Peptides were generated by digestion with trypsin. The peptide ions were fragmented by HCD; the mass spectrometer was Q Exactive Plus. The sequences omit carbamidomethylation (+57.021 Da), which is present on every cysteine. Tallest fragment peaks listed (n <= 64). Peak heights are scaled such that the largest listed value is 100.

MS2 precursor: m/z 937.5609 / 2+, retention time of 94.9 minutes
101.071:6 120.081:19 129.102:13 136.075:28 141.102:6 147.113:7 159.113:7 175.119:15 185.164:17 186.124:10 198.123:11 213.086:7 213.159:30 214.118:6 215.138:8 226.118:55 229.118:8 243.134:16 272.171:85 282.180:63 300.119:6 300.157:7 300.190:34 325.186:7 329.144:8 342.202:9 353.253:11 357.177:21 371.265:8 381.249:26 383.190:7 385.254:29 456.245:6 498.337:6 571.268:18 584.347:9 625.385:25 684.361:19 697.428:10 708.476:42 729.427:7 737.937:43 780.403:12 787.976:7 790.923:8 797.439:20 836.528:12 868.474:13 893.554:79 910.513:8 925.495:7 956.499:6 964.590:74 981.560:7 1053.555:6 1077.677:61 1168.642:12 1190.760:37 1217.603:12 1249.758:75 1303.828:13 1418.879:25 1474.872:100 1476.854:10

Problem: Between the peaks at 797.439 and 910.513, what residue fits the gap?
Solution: Delta = 113.074; match: leucine or isoleucine (L/I) (residue mass 113.084).

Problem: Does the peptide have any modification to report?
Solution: No, nothing to report.

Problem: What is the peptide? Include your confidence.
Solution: IENVDLLLAGQPILIPR, 99%

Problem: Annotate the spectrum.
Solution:
mz,ion
101.071,immonium Q
175.119,y1
186.124,int. NV-CO
198.123,int. QP-CO
214.118,int. NV
215.138,a2
226.118,int. QP
229.118,int. DL
243.134,b2
272.171,y2
329.144,int. NVD
342.202,int. DLL
357.177,b3
385.254,y3
456.245,b4
498.337,y4
571.268,b5
684.361,b6
708.476,y6
780.403,b7-NH3
797.439,b7
836.528,y7
893.554,y8
910.513,b8
964.590,y9
981.560,b9
1077.677,y10
1190.760,y11
1303.828,y12
1418.879,y13

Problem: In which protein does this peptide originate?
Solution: LysM domain-containing protein (AXG93_857s1370, A0A176WD33), residues 309 to 325; number of other genes with the same peptide: 1.

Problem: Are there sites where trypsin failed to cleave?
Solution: The peptide contains none.

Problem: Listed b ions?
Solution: b2, b3, b4, b5, b6, b7, b8 and b9.

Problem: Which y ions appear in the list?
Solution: y1, y2, y3, y4, y6, y7, y8, y9, y10, y11, y12 and y13.